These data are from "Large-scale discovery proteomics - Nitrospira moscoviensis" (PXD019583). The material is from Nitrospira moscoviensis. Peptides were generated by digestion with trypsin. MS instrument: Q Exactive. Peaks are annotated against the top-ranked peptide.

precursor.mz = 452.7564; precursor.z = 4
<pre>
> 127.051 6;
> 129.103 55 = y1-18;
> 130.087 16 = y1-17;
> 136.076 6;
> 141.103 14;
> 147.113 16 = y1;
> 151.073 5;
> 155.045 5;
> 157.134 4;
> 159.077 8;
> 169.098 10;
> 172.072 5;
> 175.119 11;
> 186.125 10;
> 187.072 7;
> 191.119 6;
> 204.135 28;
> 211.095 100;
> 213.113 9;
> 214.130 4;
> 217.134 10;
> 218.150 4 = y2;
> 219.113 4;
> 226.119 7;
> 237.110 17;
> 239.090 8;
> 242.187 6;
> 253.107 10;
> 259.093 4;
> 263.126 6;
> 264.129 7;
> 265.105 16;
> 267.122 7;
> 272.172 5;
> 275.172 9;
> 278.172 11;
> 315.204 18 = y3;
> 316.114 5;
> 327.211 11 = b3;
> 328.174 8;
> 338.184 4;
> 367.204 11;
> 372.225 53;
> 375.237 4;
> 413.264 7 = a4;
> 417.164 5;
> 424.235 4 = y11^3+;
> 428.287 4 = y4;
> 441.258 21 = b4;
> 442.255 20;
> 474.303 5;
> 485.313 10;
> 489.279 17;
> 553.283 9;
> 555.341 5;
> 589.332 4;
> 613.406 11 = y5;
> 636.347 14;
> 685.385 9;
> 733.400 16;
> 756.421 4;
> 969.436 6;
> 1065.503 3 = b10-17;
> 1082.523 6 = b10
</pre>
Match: IGRNPQTGEEIK[+57.0215]IPAK
Confidence: 0.70
Neutral mass: 1806.996 Da